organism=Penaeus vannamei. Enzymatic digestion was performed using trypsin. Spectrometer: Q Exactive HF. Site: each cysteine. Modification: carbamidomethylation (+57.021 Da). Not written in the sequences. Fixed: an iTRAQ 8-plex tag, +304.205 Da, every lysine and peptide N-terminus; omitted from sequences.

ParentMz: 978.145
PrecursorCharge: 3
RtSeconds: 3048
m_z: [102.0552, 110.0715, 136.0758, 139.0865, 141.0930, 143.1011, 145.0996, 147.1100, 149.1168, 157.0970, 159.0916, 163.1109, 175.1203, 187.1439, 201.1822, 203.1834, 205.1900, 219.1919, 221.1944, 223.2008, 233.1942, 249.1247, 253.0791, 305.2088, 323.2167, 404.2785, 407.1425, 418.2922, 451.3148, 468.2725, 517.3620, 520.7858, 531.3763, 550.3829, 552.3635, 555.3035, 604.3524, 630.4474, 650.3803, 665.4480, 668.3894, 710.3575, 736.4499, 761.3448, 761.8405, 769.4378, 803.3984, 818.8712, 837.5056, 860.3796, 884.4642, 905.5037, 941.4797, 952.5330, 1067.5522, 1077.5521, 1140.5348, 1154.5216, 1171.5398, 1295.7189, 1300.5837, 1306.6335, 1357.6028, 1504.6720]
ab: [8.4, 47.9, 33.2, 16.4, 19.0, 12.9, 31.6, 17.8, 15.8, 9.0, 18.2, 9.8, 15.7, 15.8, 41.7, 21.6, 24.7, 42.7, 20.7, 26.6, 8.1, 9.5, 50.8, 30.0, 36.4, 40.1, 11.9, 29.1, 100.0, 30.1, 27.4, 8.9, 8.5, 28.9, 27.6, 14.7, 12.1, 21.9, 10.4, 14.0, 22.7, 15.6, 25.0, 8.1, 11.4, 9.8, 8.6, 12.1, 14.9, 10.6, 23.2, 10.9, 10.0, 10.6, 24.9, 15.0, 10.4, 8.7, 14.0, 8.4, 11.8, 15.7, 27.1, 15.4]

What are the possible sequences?
YSITDGN[Deamidated]DEGFFTIDDTGEVK
Estimated confidence: 0.95
Not ruled out: n/a

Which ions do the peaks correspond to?
| m/z | ion |
|---|---|
| 102.0552 | immonium E |
| 136.0758 | immonium Y |
| 451.3148 | y1 |
| 468.2725 | b1 |
| 550.3829 | y2 |
| 555.3035 | b2 |
| 650.3803 | b3-H2O |
| 668.3894 | b3 |
| 736.4499 | y4 |
| 769.4378 | b4 |
| 837.5056 | y5 |
| 884.4642 | b5 |
| 941.4797 | b6 |
| 952.5330 | y6 |
| 1067.5522 | y7 |
| 1154.5216 | b8-NH3 |
| 1171.5398 | b8 |
| 1300.5837 | b9 |
| 1357.6028 | b10 |
| 1504.6720 | b11 |

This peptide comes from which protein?
Putative cadherin-23 (C7M84_001322, A0A423TU43), residues 272 to 292.